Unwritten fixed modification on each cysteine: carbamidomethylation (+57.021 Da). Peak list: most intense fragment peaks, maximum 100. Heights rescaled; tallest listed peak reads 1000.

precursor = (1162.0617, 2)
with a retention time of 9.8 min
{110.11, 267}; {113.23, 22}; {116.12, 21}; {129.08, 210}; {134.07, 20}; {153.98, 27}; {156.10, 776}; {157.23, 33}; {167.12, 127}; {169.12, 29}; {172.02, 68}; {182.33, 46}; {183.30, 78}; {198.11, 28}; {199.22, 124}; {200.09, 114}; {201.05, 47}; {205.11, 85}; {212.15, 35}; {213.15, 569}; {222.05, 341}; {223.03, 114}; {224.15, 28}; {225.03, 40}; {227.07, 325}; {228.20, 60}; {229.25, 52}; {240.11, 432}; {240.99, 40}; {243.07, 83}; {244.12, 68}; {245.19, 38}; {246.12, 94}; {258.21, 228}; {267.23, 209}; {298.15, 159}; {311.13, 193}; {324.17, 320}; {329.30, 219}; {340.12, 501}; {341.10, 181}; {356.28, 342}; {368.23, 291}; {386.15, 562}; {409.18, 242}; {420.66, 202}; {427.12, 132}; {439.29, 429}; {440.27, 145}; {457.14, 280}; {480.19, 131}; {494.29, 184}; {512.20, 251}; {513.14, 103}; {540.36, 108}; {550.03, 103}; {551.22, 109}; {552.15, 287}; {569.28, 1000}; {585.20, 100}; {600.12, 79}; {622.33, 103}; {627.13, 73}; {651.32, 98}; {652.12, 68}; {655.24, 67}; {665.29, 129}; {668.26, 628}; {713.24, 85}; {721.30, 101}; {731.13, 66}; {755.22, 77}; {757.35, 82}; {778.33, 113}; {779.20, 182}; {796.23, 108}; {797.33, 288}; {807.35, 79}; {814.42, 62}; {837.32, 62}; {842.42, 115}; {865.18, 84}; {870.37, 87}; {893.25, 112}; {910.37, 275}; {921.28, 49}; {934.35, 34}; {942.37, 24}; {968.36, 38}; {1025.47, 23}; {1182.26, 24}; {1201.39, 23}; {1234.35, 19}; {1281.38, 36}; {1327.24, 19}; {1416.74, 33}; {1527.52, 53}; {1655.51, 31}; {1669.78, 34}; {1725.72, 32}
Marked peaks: {"156.10": "y1+", "213.15": "y2+", "341.10": "y3+", "512.20": "y5+", "569.28": "y6+", "668.26": "y7+", "797.33": "y8+", "910.37": "y9+", "1025.47": "y10+", "721.30": "y14++", "258.21": "b2+", "386.15": "b3+", "457.14": "b4+", "551.22": "y6-H2O+", "552.15": "y6-NH3+", "651.32": "y7-NH3+", "240.11": "b2-H2O+", "368.23": "b3-H2O+", "439.29": "b4-H2O+", "665.29": "b6-H2O+", "778.33": "b7-H2O+", "110.11": "imm(H)", "513.14": "y5+ iso1"}
Peptide call: EKQAPELSLSSQDLEVGGNQGH 99%
Modifications: none | Calculated mass: 2322.1088 Da | Precursor error: +0.0 ppm | Share of listed intensity explained: 49% | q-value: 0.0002 | Observed mass: 2322.109 Da | Order not fixed by the main ion series: E1-K2, P5-S8, L9-Q12, G18-N19

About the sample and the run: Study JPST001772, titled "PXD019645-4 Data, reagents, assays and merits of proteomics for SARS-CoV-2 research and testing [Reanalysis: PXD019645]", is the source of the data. Digestion enzyme: trypsin. Data acquired on Orbitrap Fusion Lumos. Fragment masses are of low resolution, good to about 0.5 m/z.